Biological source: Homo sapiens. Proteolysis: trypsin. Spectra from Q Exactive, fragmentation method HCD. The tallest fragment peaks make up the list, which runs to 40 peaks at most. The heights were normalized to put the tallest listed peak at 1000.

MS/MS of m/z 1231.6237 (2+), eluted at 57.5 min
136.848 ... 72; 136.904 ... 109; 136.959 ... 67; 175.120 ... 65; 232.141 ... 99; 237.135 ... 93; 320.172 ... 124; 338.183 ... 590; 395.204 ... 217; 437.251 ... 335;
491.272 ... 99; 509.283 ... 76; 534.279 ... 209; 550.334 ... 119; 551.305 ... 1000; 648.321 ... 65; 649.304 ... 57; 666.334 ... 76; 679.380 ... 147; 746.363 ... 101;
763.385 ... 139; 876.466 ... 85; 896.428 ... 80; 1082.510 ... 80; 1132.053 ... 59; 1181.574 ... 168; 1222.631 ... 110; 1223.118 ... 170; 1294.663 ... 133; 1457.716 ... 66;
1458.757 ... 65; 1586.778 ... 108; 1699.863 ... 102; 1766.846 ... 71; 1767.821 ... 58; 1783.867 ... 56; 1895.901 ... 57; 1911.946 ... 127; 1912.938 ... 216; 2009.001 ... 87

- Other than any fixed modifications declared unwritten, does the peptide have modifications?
  The answer is yes: carbamidomethylation on C8 and deamidation on N16.

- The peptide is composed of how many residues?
  20 residues in total.

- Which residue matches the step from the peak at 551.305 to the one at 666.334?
  With a residue mass of 115.027, asparagine (N) with deamidation matches the gap of 115.029.

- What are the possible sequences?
  1. SLHVLEGC(cam)WVLYELPN(deam)YRGR	99%

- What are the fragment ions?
  y4 = 551.305; b3 = 338.183; b4 = 437.251; b16 13C = 1912.938; y4-NH3 = 534.279; precursor-NH3++ = 1223.118; b10 = 1181.574; b6 = 679.380; y6 = 763.385; b11 = 1294.663; b16 = 1911.946; b3-H2O = 320.172; b5 = 550.334; precursor-H2O++ = 1222.631; b13 = 1586.778; b14 = 1699.863; y6-NH3 = 746.363; y2 = 232.141; internal HV = 237.135; y7 = 876.466; b9 = 1082.510; b8 = 896.428; y5 = 666.334; y14-NH3 = 1766.846; b12 = 1457.716; y1 = 175.120; y5-NH3 = 649.304; y15-NH3 = 1895.901; y14 = 1783.867

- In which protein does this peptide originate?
  Gamma-crystallin C (CRYGC, P07315), residues 123 to 142.

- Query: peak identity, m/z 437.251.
  m/z 437.251, ion b4, the first 4 residues (SLHV), charge 1+.

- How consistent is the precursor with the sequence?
  Error +4.7 ppm vs. calculated m/z 1231.6179.

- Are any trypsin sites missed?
  The missed-cleavage count is 1, with no cut after R18.